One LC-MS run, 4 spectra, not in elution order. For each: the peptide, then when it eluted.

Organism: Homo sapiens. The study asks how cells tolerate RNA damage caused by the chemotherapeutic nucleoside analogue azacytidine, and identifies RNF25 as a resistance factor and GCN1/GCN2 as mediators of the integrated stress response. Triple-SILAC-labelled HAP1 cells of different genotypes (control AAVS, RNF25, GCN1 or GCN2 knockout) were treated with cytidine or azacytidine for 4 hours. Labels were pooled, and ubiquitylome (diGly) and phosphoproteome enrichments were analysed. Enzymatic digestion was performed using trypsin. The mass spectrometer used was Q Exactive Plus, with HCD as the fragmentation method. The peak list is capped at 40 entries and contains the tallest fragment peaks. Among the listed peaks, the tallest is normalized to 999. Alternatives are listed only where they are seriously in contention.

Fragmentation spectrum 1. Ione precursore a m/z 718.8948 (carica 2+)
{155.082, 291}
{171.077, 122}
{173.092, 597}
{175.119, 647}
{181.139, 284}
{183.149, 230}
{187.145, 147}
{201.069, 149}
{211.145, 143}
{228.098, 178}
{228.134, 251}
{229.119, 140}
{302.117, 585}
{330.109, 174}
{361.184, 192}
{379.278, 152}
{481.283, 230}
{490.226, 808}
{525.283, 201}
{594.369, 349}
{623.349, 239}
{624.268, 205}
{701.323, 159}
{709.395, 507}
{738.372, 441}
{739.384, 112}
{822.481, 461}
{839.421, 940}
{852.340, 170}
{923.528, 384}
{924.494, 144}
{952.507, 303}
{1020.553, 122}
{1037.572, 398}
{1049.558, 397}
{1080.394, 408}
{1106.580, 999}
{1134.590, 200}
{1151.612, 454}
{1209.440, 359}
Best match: TALNNTLDLSNVR[+6.0201] (confidence 0.99)
Peak assignments:
{155.082, 291} b(2)-H2O
{171.077, 122} n/a
{173.092, 597} b(2)
{175.119, 647} n/a
{181.139, 284} y(1)
{183.149, 230} n/a
{187.145, 147} n/a
{201.069, 149} n/a
{211.145, 143} n/a
{228.098, 178} n/a
{228.134, 251} n/a
{229.119, 140} n/a
{302.117, 585} n/a
{330.109, 174} n/a
{361.184, 192} n/a
{379.278, 152} n/a
{481.283, 230} y(4)
{490.226, 808} n/a
{525.283, 201} n/a
{594.369, 349} y(5)
{623.349, 239} n/a
{624.268, 205} n/a
{701.323, 159} n/a
{709.395, 507} y(6)
{738.372, 441} n/a
{739.384, 112} n/a
{822.481, 461} y(7)
{839.421, 940} n/a
{852.340, 170} n/a
{923.528, 384} y(8)
{924.494, 144} n/a
{952.507, 303} n/a
{1020.553, 122} y(9)-NH3
{1037.572, 398} y(9)
{1049.558, 397} n/a
{1080.394, 408} n/a
{1106.580, 999} n/a
{1134.590, 200} y(10)-NH3
{1151.612, 454} y(10)
{1209.440, 359} n/a
Elution time: 51.2 minutes

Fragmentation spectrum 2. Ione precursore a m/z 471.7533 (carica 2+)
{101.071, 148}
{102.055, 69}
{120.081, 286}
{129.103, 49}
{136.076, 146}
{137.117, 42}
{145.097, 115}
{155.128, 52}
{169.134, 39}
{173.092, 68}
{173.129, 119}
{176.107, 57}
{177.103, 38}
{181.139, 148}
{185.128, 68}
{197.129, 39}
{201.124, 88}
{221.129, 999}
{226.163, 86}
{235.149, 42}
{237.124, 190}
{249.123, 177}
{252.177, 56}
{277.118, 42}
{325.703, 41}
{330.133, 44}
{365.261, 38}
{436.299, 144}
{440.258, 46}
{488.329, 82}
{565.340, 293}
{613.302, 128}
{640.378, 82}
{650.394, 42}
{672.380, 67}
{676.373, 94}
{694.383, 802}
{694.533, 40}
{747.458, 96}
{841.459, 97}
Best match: TFEEALAR[+6.0201] (confidence 0.99)
Peak assignments:
{101.071, 148} n/a
{102.055, 69} imm. E
{120.081, 286} imm. F
{129.103, 49} n/a
{136.076, 146} n/a
{137.117, 42} n/a
{145.097, 115} n/a
{155.128, 52} n/a
{169.134, 39} n/a
{173.092, 68} n/a
{173.129, 119} n/a
{176.107, 57} n/a
{177.103, 38} n/a
{181.139, 148} y(1)
{185.128, 68} AL internal
{197.129, 39} n/a
{201.124, 88} n/a
{221.129, 999} a(2)
{226.163, 86} n/a
{235.149, 42} y(2)-NH3
{237.124, 190} n/a
{249.123, 177} b(2)
{252.177, 56} y(2)
{277.118, 42} FE internal
{325.703, 41} n/a
{330.133, 44} n/a
{365.261, 38} y(3)
{436.299, 144} y(4)
{440.258, 46} n/a
{488.329, 82} n/a
{565.340, 293} y(5)
{613.302, 128} n/a
{640.378, 82} n/a
{650.394, 42} n/a
{672.380, 67} n/a
{676.373, 94} y(6)-H2O
{694.383, 802} y(6)
{694.533, 40} n/a
{747.458, 96} n/a
{841.459, 97} y(7)
Elution time: 37.9 minutes

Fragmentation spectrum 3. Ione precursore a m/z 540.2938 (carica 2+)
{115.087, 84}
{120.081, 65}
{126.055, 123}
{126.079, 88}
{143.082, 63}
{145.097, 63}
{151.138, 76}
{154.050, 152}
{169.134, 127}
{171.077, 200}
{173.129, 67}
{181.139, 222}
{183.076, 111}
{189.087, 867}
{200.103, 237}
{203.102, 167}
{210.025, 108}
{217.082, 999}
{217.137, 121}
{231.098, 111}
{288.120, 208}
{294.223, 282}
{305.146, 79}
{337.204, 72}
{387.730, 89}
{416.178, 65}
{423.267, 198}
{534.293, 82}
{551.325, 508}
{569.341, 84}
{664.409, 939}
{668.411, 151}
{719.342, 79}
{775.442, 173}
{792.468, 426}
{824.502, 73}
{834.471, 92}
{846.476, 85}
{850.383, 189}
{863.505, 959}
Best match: SEAQLQEIR[+6.0201] (confidence 0.99)
Peak assignments:
{115.087, 84} n/a
{120.081, 65} n/a
{126.055, 123} n/a
{126.079, 88} n/a
{143.082, 63} n/a
{145.097, 63} n/a
{151.138, 76} n/a
{154.050, 152} n/a
{169.134, 127} n/a
{171.077, 200} n/a
{173.129, 67} n/a
{181.139, 222} y(1)
{183.076, 111} n/a
{189.087, 867} a(2)
{200.103, 237} AQ internal
{203.102, 167} n/a
{210.025, 108} n/a
{217.082, 999} b(2)
{217.137, 121} n/a
{231.098, 111} n/a
{288.120, 208} b(3)
{294.223, 282} y(2)
{305.146, 79} n/a
{337.204, 72} n/a
{387.730, 89} y(6)-H2O(2+)
{416.178, 65} b(4)
{423.267, 198} y(3)
{534.293, 82} y(4)-NH3
{551.325, 508} y(4)
{569.341, 84} n/a
{664.409, 939} y(5)
{668.411, 151} n/a
{719.342, 79} n/a
{775.442, 173} y(6)-NH3
{792.468, 426} y(6)
{824.502, 73} n/a
{834.471, 92} n/a
{846.476, 85} y(7)-NH3
{850.383, 189} n/a
{863.505, 959} y(7)
Elution time: 32.0 minutes

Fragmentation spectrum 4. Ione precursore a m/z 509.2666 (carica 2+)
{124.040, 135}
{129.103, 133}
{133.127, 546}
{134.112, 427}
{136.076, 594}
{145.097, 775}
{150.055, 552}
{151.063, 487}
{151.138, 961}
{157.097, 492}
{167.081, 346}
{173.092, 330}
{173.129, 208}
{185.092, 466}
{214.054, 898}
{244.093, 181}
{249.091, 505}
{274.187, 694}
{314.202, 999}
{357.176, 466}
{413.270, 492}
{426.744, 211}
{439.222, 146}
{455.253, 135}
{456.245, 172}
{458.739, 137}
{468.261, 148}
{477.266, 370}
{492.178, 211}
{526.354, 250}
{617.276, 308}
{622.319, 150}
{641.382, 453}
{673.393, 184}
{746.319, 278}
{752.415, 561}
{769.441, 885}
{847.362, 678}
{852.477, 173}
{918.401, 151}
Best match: TM[+15.9949]QDIVYK[+4.0251] (confidence 0.99)
Peak assignments:
{124.040, 135} n/a
{129.103, 133} n/a
{133.127, 546} y(1)-H2O
{134.112, 427} y(1)-NH3
{136.076, 594} imm. Y
{145.097, 775} n/a
{150.055, 552} n/a
{151.063, 487} n/a
{151.138, 961} y(1)
{157.097, 492} n/a
{167.081, 346} n/a
{173.092, 330} n/a
{173.129, 208} n/a
{185.092, 466} b(2)-CH4SO
{214.054, 898} n/a
{244.093, 181} n/a
{249.091, 505} b(2)
{274.187, 694} n/a
{314.202, 999} y(2)
{357.176, 466} QDI internal
{413.270, 492} y(3)
{426.744, 211} y(7)-CH4SO(2+)
{439.222, 146} n/a
{455.253, 135} n/a
{456.245, 172} QDIV internal
{458.739, 137} y(7)(2+)
{468.261, 148} n/a
{477.266, 370} parent-CH4SO(2+)
{492.178, 211} b(4)
{526.354, 250} y(4)
{617.276, 308} n/a
{622.319, 150} n/a
{641.382, 453} y(5)
{673.393, 184} n/a
{746.319, 278} n/a
{752.415, 561} y(6)-NH3
{769.441, 885} y(6)
{847.362, 678} n/a
{852.477, 173} y(7)-CH4SO
{918.401, 151} n/a
Elution time: 27.8 minutes